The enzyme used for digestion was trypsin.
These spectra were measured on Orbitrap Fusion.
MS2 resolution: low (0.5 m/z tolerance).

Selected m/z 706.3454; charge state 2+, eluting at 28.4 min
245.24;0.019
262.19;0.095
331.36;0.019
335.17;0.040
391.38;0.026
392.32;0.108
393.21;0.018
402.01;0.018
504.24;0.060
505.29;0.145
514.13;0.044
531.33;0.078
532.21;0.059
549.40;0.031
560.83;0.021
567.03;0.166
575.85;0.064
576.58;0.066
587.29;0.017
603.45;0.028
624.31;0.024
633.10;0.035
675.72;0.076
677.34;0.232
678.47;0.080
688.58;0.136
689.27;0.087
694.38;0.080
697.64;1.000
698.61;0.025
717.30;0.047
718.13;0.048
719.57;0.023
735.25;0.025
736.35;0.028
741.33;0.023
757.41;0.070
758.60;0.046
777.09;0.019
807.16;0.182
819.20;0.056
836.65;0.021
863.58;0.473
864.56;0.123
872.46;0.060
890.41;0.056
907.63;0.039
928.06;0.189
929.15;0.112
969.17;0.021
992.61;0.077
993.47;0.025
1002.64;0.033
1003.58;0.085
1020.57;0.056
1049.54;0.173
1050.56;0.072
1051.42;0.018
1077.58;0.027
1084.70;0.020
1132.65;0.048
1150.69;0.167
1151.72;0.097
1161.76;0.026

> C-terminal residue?
K (lysine).

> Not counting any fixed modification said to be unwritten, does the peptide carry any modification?
Negative.

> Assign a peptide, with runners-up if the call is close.
* FNTGEWTALGTSK [0.99]

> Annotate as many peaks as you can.
245.24,b2-17
262.19,b2
392.32,y4
393.21,y4 isotope
505.29,y5
531.33,b5-18
549.40,b5
567.03,y11-18^2
575.85,y11^2
633.10,y12^2
677.34,y7
678.47,y7 isotope
697.64,prec-18^2
717.30,b6-18
863.58,y8
864.56,y8 isotope
890.41,b8-17
907.63,b8
1002.64,b9-18
1003.58,b9-17
1020.57,b9
1049.54,y10
1050.56,y10 isotope
1077.58,b10
1132.65,y11-18
1150.69,y11
1151.72,y11 isotope

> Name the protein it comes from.
Uncharacterized protein (B2M23_09160, A0AAC9QU81), residues 130 to 142.